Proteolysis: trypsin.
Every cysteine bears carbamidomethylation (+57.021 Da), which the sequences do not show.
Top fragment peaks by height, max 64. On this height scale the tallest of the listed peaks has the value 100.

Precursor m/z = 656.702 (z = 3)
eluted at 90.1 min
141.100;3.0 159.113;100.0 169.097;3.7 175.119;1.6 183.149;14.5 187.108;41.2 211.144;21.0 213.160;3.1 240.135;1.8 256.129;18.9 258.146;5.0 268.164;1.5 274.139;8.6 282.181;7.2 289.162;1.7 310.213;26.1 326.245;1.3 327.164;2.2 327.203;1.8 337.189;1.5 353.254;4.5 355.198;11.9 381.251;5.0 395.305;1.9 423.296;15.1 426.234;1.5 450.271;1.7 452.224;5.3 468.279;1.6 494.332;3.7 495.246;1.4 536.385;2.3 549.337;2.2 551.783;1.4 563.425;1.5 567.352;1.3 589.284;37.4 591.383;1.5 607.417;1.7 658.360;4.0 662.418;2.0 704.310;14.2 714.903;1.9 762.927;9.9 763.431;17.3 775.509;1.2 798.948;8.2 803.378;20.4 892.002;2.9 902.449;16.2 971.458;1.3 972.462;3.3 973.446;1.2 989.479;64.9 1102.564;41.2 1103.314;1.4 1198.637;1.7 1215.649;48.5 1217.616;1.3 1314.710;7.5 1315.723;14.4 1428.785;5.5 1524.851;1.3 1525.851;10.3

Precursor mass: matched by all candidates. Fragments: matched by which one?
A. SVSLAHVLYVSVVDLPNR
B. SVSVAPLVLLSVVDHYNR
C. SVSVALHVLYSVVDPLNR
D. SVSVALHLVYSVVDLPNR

B. b and y ion matches: 4 for A, 17 for B, 6 for C and 6 for D.

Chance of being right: 0.99
Assignments: 159.113 = a2, 989.479 = y8, 1215.649 = y10, 1102.564 = y9, 187.108 = b2, 589.284 = y4, 310.213 = internal-PLV, 211.144 = internal-PL, 803.378 = y6, 256.129 = b3-18, 763.431 = y13^2 M+1, 902.449 = y7, 423.296 = internal-PLVL, 183.149 = internal-PL-28, 704.310 = y5, 355.198 = b4-18, 762.927 = y13^2, 274.139 = b3, 1314.710 = y11, 282.181 = internal-APL, 452.224 = y3, 381.251 = internal-VAPL, 258.146 = internal-SVA, 169.097 = b2-18, 213.160 = internal-LV, 240.135 = internal-SVA-18, 289.162 = y2, 175.119 = y1, 268.164 = internal-VAP, 426.234 = b5-18, 551.783 = y9^2, 495.246 = y8^2, 1524.851 = y13, 326.245 = internal-LVL